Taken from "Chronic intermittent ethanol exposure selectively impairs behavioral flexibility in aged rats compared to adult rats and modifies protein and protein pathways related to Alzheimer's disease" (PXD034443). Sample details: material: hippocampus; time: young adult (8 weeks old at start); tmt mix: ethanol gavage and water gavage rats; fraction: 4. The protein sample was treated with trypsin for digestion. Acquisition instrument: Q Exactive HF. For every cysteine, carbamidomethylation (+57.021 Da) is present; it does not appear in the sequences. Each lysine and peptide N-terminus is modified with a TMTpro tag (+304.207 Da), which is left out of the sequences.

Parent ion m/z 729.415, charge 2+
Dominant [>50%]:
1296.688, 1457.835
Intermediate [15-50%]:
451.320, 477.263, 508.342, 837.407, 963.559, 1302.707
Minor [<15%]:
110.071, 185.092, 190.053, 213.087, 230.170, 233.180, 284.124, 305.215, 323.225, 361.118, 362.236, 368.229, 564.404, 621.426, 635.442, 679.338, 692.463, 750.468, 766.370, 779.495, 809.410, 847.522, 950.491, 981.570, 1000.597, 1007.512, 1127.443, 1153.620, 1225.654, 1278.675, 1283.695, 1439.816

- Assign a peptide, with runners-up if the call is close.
  GDW(+15.99)SALGK [0.90]

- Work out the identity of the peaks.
  451.320 y1, 508.342 y2, 621.426 y3, 692.463 y4, 779.495 y5, 981.570 y6, 362.236 b1, 477.263 b2, 679.338 b3, 766.370 b4, 837.407 b5, 950.491 b6, 1007.512 b7, 963.559 y6-H2O, 809.410 a5, 305.215 tag ion

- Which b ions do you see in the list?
  b1, b2, b3, b4, b5, b6 and b7.

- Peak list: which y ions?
  y1, y2, y3, y4, y5 and y6.